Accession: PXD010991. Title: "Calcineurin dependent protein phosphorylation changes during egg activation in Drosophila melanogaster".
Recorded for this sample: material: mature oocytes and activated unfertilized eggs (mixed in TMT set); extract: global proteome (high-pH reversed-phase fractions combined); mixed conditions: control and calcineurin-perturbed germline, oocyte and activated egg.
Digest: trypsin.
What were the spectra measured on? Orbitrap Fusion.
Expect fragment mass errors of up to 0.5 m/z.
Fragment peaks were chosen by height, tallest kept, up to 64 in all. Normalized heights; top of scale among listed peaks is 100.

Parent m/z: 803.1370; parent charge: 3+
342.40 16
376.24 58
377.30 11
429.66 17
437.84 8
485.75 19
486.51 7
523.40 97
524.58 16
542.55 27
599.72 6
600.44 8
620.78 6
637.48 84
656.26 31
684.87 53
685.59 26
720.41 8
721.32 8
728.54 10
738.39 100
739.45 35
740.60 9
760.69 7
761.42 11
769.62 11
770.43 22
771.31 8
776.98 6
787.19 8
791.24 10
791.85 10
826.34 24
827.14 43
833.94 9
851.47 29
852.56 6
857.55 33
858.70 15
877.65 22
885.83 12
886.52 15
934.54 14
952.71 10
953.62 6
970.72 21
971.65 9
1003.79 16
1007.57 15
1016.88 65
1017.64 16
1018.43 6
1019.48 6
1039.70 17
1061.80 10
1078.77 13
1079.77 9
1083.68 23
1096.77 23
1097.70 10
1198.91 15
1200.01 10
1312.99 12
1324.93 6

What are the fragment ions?
y1 376.24, y1 isotope 377.30, y2 523.40, y2 isotope 524.58, b9^2 542.55, b10^2 599.72, y3 637.48, b11^2 656.26, b12^2 684.87, y4-18 720.41, b13^2 728.54, y4 738.39, y4 isotope 739.45, y5 851.47, y5 isotope 852.56, b7 857.55, b7 isotope 858.70, y6 952.71, y6 isotope 953.62, b8 970.72, b8 isotope 971.65, b18-18^2 1007.57, b18^2 1016.88, y7 1039.70, b9 1083.68, y8 1096.77, y8 isotope 1097.70, b10 1198.91, b10 isotope 1200.01, y10 1324.93

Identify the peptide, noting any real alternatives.
1. (+229.16)-AASGDLIIIDLGSTLTNFK(+229.16)	0.99

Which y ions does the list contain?
y1, y2, y3, y4, y5, y6, y7, y8 and y10.

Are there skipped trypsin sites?
None.

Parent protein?
Vitellogenin-3 (Yp3, P06607), residues 190 to 208; the same sequence is also encoded elsewhere (other genes: 1).